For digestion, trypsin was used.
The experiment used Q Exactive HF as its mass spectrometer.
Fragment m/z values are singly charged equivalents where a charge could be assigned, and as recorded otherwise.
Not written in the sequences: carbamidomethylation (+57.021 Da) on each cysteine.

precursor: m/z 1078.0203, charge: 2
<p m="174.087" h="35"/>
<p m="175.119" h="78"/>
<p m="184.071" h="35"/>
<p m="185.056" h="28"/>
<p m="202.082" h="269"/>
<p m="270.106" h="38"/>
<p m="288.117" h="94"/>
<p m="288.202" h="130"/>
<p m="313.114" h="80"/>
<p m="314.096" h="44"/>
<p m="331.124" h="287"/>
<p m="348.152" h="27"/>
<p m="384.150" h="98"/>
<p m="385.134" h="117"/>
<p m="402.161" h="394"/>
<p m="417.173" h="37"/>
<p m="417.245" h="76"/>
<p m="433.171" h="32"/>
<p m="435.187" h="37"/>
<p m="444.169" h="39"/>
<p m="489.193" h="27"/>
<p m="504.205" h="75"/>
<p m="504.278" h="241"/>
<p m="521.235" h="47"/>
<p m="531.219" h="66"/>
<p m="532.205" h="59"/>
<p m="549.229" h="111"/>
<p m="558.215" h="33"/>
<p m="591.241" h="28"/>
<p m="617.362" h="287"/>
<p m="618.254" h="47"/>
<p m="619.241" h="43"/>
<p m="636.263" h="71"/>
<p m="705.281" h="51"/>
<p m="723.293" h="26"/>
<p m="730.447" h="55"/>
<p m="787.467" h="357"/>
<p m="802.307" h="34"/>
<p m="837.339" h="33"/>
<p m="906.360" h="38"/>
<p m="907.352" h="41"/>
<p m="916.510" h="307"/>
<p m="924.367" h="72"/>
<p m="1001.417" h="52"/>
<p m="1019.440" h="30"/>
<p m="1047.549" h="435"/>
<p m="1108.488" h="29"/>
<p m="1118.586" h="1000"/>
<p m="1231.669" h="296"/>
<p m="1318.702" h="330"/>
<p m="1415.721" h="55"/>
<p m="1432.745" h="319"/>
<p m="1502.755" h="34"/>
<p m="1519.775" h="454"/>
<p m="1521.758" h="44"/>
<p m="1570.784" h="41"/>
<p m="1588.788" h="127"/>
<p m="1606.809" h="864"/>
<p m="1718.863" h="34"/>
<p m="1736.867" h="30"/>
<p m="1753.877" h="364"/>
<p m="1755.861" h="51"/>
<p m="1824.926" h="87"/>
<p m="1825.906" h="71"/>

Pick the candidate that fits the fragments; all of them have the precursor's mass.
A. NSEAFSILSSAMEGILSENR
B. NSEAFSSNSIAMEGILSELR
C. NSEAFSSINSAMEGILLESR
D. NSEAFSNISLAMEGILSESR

It is B, NSEAFSSNSIAMEGILSELR.

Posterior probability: 99%
Ions assigned: 174.087 a2, 175.119 y1, 184.071 b2-H2O, 185.056 b2-NH3, 202.082 b2, 270.106 int SEA-H2O, 288.117 int SEA, 288.202 y2, 313.114 b3-H2O, 314.096 b3-NH3, 331.124 b3, 348.152 int EAF, 384.150 b4-H2O, 385.134 b4-NH3, 402.161 b4, 417.245 y3, 435.187 int SEAF, 504.278 y4, 521.235 a5, 531.219 b5-H2O, 532.205 b5-NH3, 549.229 b5, 617.362 y5, 618.254 b6-H2O, 619.241 b6-NH3, 636.263 b6, 705.281 b7-H2O, 723.293 b7, 730.447 y6, 787.467 y7, 837.339 b8, 906.360 b9-H2O, 916.510 y8, 924.367 b9, 1019.440 b10-H2O, 1047.549 y9, 1108.488 b11, 1118.586 y10, 1231.669 y11, 1318.702 y12, 1415.721 y13-NH3, 1432.745 y13, 1502.755 y14-NH3, 1519.775 y14, 1588.788 y15-H2O, 1606.809 y15, 1753.877 y16, 1824.926 y17